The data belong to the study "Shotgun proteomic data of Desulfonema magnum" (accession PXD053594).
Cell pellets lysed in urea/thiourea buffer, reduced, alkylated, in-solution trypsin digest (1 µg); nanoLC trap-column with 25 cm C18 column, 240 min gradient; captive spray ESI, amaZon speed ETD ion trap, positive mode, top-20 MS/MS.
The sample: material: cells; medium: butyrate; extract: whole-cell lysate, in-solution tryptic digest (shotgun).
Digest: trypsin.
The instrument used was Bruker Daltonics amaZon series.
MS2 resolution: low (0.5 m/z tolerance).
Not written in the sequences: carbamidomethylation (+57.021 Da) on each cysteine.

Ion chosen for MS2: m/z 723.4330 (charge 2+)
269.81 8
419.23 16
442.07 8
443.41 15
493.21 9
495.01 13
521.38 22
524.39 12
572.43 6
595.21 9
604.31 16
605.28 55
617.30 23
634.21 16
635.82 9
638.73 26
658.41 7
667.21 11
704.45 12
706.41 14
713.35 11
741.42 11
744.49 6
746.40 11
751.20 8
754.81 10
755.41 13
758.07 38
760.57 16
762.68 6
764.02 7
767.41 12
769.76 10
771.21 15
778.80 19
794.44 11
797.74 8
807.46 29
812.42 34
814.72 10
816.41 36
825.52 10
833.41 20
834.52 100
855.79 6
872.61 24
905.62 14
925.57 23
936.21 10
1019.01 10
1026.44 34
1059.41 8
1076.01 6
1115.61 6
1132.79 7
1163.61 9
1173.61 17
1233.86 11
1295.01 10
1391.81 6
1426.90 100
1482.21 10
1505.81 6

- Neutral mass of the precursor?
  The calculation (m/z − 1.00728) × 2 returns 1444.851 Da.

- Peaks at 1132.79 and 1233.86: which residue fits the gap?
  Subtraction gives 101.07, which matches the residue mass of threonine (T) (101.05).

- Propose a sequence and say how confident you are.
  IVTGQIEAITSSVK, 99%

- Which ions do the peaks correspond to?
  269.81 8 unknown
419.23 16 unknown
442.07 8 unknown
443.41 15 unknown
493.21 9 unknown
495.01 13 unknown
521.38 22 y5+
524.39 12 unknown
572.43 6 unknown
595.21 9 b6-NH3+
604.31 16 unknown
605.28 55 unknown
617.30 23 y6-NH3+ or y12++
634.21 16 y6+
635.82 9 unknown
638.73 26 unknown
658.41 7 unknown
667.21 11 y13++
704.45 12 unknown
706.41 14 unknown
713.35 11 unknown
741.42 11 b7+
744.49 6 unknown
746.40 11 unknown
751.20 8 unknown
754.81 10 unknown
755.41 13 unknown
758.07 38 unknown
760.57 16 unknown
762.68 6 unknown
764.02 7 unknown
767.41 12 unknown
769.76 10 unknown
771.21 15 unknown
778.80 19 unknown
794.44 11 b8-H2O+
797.74 8 unknown
807.46 29 unknown
812.42 34 b8+
814.72 10 unknown
816.41 36 unknown
825.52 10 unknown
833.41 20 unknown
834.52 100 y8+
855.79 6 unknown
872.61 24 unknown
905.62 14 unknown
925.57 23 b9+
936.21 10 unknown
1019.01 10 unknown
1026.44 34 b10+
1059.41 8 unknown
1076.01 6 unknown
1115.61 6 y11-NH3+
1132.79 7 y11+
1163.61 9 unknown
1173.61 17 unknown
1233.86 11 y12+
1295.01 10 unknown
1391.81 6 unknown
1426.90 100 unknown
1482.21 10 unknown
1505.81 6 unknown

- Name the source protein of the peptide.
  Helix-hairpin-helix motif-containing protein (dnm_052490, A0A975BQ88), residues 212 to 225.